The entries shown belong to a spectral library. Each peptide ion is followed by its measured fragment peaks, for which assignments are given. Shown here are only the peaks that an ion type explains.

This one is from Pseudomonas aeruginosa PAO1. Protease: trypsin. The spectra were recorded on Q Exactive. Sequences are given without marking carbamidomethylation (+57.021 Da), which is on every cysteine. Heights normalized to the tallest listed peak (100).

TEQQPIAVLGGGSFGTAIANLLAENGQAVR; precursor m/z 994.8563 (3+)
175.119		40 (y1)
231.098		10 (b2)
257.124		37 (internal-QQ)
274.187		10 (y2)
282.180		13 (internal-PIA)
345.222		10 (y3)
359.155		9 (b3)
381.246		11 (internal-PIAV)
487.215		35 (b4)
530.306		13 (y5)
644.345		54 (y6)
768.389		19 (b7)
773.386		56 (y7)
844.424		100 (y8)
957.515		85 (y9)
1070.600		33 (y10)
1184.636		41 (y11)
1255.662		60 (y12)
1368.766		16 (y13)
Estimated confidence: 99%

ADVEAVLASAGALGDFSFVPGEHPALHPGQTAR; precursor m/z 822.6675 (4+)
159.076		5 (a2)
175.119		7 (y1)
187.071		6 (b2)
229.118		6 (internal-VE)
286.139		12 (b3)
300.155		14 (internal-VEA)
415.182		14 (b4)
421.182		13 (internal-PGEH)
468.211		5 (b5-18)
486.220		18 (b5)
524.285		6 (y10^2)
585.289		15 (b6)
592.819		6 (y11^2)
629.336		40 (y6)
698.371		6 (b7)
734.374		100 (y14^2)
766.395		6 (y7)
783.907		14 (y15^2)
857.441		15 (y16^2)
900.961		19 (y17^2)
974.488		12 (y18^2)
1047.573		44 (y10)
1060.513		29 (y20^2)
1467.745		33 (y14)
Estimated confidence: 99%